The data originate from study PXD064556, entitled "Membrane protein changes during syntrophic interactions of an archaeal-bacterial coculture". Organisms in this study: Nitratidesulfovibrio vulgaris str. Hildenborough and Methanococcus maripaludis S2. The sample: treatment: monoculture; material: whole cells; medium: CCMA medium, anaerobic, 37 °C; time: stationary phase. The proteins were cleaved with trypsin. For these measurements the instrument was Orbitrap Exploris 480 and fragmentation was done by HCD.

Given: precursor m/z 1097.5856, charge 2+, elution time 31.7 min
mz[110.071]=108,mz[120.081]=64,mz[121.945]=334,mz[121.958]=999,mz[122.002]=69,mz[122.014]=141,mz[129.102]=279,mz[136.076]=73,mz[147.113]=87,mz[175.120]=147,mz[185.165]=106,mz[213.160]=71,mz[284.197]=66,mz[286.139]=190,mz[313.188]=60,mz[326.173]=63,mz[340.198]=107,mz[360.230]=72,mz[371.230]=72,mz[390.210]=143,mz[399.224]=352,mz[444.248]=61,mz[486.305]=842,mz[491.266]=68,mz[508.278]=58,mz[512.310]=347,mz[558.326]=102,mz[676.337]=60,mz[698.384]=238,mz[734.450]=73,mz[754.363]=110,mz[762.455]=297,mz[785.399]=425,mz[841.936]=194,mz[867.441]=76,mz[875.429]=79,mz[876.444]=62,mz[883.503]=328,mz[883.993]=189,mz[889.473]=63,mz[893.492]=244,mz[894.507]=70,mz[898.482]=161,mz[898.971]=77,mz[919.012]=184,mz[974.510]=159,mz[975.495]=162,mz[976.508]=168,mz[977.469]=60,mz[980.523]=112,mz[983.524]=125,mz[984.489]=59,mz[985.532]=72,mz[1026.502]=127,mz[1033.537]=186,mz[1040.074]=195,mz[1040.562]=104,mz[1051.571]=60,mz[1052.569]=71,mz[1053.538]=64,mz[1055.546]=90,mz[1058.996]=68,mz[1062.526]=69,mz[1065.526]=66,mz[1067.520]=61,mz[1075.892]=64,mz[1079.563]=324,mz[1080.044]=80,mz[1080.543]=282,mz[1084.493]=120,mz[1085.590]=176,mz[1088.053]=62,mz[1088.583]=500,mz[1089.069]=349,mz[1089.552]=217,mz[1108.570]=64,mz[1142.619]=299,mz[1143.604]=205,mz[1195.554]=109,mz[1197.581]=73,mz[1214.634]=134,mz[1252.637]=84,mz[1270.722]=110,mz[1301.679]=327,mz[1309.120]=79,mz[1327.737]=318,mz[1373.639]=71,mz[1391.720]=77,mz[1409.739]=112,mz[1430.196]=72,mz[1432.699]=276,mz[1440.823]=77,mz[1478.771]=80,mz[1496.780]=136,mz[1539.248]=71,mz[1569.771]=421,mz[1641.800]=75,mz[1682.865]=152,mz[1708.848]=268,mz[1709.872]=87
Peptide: DIGLIIHMSAGTSISPDPNKK (tentative, 50%); DIGLIIHMSAGTSLSPDPNKK (tentative, 50%)
Peak labels (best match): 110.071: imm. H; 129.102: y1-18; 147.113: y1; 284.197: internal IGL; 286.139: b3; 340.198: internal PNK; 371.230: a4; 399.224: b4; 486.305: y4; 512.310: b5; 698.384: y6; 762.455: b7; 785.399: y15^2; 841.936: y16^2; 889.473: y17-18^2; 893.492: b8; 898.482: y8; 974.510: y19-18^2; 980.523: b9; 983.524: y19^2; 985.532: y9; 1033.537: b10-18; 1040.074: y20^2; 1051.571: b10; 1052.569: b10 iso1; 1088.583: precursor-18^2; 1089.069: precursor-17^2; 1108.570: b11; 1143.604: y11; 1214.634: y12; 1301.679: y13; 1391.720: b14-18; 1409.739: b14; 1432.699: y14; 1478.771: b15-18; 1496.780: b15; 1569.771: y15; 1682.865: y16; 1708.848: b17